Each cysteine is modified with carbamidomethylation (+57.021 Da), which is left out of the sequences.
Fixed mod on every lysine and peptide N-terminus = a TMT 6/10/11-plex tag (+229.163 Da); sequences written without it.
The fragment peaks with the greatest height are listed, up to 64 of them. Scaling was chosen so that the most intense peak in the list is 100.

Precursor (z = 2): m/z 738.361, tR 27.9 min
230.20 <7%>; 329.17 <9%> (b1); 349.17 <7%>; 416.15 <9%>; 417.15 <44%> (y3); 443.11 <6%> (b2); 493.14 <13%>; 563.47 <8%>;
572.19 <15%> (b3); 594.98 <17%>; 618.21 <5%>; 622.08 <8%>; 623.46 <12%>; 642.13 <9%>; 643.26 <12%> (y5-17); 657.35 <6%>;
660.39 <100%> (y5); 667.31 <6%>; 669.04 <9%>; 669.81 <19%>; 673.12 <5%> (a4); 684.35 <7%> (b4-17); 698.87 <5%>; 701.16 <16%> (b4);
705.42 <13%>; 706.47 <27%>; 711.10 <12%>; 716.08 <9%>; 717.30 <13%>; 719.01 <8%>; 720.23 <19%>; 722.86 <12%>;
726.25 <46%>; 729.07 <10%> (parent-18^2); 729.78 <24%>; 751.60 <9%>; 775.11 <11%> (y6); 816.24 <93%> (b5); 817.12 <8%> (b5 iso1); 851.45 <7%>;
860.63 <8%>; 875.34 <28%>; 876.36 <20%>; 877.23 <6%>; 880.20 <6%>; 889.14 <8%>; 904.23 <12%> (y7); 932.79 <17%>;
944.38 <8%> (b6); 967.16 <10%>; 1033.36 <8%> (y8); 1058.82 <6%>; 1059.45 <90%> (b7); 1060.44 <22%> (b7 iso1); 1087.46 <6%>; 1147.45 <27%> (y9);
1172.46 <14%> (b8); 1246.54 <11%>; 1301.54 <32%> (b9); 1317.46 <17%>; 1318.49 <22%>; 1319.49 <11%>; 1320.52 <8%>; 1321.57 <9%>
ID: VNEEDQDIER (prob. 0.99)
PTMs: only the fixed ones; Molecular formula: C57[13C]4H99N16[15N]O25; Intensity explained: 51%; Backbone bonds with an ion: 9 of 9; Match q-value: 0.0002

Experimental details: The sample analysed here came from Sus scrofa domesticus. Recorded for this sample: material: lung tissue; tmt mix: control and hydrogen sulfide inhalation lung samples; fraction: fraction 4. The enzyme used for digestion was trypsin. Run on Orbitrap Fusion Lumos, fragmented with CID. The fragment scans are low resolution (about ±0.5 m/z).